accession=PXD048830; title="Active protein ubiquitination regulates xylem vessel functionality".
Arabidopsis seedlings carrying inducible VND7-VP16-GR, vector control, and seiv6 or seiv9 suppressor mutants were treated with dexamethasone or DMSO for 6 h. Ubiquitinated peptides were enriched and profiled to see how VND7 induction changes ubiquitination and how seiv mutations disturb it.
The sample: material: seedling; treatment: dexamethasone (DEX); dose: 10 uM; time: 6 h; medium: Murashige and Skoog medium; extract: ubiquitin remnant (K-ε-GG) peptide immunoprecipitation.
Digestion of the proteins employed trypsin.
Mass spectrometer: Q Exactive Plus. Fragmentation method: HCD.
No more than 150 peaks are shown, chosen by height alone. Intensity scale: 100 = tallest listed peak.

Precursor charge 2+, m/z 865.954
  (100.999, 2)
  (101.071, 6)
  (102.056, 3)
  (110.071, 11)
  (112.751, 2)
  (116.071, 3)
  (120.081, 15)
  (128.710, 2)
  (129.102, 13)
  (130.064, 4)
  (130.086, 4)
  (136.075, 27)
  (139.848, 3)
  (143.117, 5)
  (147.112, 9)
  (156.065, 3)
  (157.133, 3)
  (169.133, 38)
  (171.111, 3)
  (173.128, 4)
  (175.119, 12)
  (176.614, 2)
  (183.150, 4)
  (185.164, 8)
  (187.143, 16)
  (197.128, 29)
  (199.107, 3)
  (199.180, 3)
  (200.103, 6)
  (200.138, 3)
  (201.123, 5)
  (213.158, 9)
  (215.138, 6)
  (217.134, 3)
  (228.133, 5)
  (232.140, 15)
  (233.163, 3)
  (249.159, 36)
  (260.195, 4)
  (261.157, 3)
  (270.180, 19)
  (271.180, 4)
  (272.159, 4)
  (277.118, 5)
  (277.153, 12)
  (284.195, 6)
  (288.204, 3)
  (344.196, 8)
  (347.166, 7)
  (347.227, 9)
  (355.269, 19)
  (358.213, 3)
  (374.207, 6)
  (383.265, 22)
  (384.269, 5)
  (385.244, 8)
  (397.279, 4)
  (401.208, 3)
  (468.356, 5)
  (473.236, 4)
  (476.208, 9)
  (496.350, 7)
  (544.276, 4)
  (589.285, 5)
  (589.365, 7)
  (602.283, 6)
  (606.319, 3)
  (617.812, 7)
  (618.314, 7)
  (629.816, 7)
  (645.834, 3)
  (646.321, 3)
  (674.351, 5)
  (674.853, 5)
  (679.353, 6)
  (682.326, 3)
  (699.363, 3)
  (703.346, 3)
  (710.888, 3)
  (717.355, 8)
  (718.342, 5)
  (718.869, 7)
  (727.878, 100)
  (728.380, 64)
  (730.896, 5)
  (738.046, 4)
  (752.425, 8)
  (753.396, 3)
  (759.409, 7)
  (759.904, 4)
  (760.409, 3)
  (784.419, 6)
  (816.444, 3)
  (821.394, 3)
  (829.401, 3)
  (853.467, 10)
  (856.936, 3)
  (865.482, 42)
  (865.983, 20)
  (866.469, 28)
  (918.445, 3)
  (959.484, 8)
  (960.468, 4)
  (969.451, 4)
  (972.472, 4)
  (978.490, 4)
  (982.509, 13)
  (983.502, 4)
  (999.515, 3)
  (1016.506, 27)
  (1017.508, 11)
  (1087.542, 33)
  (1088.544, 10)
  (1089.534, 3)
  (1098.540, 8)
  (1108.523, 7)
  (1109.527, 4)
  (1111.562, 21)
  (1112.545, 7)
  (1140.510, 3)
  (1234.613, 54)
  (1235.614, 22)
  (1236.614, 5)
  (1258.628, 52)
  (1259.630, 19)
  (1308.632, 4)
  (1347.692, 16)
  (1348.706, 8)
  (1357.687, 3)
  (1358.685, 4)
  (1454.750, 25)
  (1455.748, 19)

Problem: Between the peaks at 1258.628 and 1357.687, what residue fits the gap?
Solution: It works out to 99.059, which fits valine (V) (residue mass 99.068).

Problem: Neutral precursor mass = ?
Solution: 1729.893 Da, calculated as (m/z − 1.00728) × 2.

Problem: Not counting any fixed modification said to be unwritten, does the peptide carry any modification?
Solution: Modified: yes (a diglycine remnant of ubiquitin on K10).

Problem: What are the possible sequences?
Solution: YLPVFEETYK[GG]SLK
Confidence: 99%

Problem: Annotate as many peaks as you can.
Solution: 102.056 [imm E] | 120.081 [imm F] | 129.102 [y1-18] | 130.086 [y1-17] | 136.075 [imm Y] | 147.112 [y1] | 249.159 [a2] | 260.195 [y2] | 277.153 [b2] | 344.196 [internal PVF] | 347.227 [y3] | 374.207 [b3] | 473.236 [internal PVFE] | 589.365 [y4] | 602.283 [internal PVFEE] | 606.319 [internal YK[GG]SL] | 629.816 [y9^2+] | 679.353 [y10^2+] | 718.869 [y11-18^2+] | 727.878 [y11^2+] | 728.380 [y11^2+ isotope] | 752.425 [y5] | 784.419 [y12^2+] | 853.467 [y6] | 856.936 [p-18^2+] | 982.509 [y7] | 1111.562 [y8] | 1258.628 [y9] | 1259.630 [y9 isotope] | 1357.687 [y10] | 1358.685 [y10 isotope] | 1454.750 [y11] | 1455.748 [y11 isotope]

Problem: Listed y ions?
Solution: y1, y2, y3, y4, y5, y6, y7, y8, y9, y10, y11 and y12.

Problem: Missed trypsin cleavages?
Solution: No site was missed.

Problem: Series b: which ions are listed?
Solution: b2 and b3.

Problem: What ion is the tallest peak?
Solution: Assignment for m/z 727.878: y11^2+, i.e. the last 11 residues (PVFEETYKSLK), charge 2+.